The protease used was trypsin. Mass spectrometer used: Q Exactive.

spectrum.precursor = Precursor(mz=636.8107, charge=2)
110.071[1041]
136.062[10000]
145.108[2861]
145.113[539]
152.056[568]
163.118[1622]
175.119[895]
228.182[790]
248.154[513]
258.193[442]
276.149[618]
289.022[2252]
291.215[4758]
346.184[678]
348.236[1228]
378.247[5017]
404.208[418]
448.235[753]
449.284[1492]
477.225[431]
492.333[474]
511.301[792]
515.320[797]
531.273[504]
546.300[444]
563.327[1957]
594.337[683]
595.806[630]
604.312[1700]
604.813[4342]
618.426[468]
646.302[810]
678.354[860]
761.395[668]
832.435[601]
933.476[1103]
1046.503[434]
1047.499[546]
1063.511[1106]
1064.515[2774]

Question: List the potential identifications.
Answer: (itraq4)-MTAM(ox)DNASK(itraq4) (confident)

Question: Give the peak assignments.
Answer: 145.108 = cleaved tag, 248.154 = a1, 276.149 = b1, 291.215 = y1, 378.247 = y2, 448.235 = b3, 449.284 = y3, 531.273 = b4-CH4SO, 546.300 = y4-NH3, 563.327 = y4, 604.813 = precursor-CH4SO++, 646.302 = b5-CH4SO, 678.354 = y5, 761.395 = y6-CH4SO, 933.476 = y8-CH4SO

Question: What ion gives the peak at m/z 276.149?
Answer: m/z: 276.149 | Ion: b1 | Description: the first residue (M), charge 1+

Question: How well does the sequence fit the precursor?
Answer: The m/z should be 636.8119 in theory, so the error is -2.0 ppm.